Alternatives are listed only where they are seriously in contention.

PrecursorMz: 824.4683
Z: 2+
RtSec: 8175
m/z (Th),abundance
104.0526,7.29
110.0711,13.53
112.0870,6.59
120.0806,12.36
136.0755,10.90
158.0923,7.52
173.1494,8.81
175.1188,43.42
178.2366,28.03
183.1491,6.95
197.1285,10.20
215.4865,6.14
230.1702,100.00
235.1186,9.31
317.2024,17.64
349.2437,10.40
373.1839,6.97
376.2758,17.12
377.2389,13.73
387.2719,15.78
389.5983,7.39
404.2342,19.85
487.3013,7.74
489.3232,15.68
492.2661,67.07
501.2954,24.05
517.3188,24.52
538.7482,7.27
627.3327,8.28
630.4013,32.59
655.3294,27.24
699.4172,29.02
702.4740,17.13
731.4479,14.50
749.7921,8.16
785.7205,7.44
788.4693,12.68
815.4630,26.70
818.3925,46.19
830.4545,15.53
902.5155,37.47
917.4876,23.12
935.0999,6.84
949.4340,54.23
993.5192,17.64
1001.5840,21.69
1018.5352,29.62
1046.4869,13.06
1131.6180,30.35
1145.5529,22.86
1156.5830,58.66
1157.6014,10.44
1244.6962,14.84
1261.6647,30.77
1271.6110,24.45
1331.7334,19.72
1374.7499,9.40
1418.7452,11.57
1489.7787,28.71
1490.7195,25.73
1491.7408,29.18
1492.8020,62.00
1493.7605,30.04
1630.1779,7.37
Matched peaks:
104.0526	immonium M
112.0870	immonium R-17
158.0923	y1-17
175.1188	y1
230.1702	whole tag
317.2024	b1
387.2719	y3
404.2342	b2
489.3232	a3
517.3188	b3
630.4013	b4
731.4479	b5
788.4693	b6
815.4630	prec-18^2+
902.5155	b7
917.4876	y8
1001.5840	b8
1018.5352	y9
1131.6180	y10
1244.6962	y11
1261.6647	b10
1331.7334	y12
1374.7499	b11
Putative peptide: (+229.16)-SSLLTGNVMELVR
Match probability: 99%
Modified residues: a TMT 6/10/11-plex tag on the N-terminus | Error: -0.5 ppm | Share of listed intensity explained: 40% | Protein match: Fibrinogen alpha chain (FGA, A0ABI7Z0H7) | Position in protein: 102-114 | Protein's organism: Felis catus | Neutral mass: 1646.922 Da | Stretches of unproven order: M9-E10

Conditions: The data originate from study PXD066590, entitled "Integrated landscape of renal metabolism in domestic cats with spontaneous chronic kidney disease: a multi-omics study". Taxon: Felis catus. Digestion enzyme: trypsin. MS instrument: Orbitrap Fusion Lumos.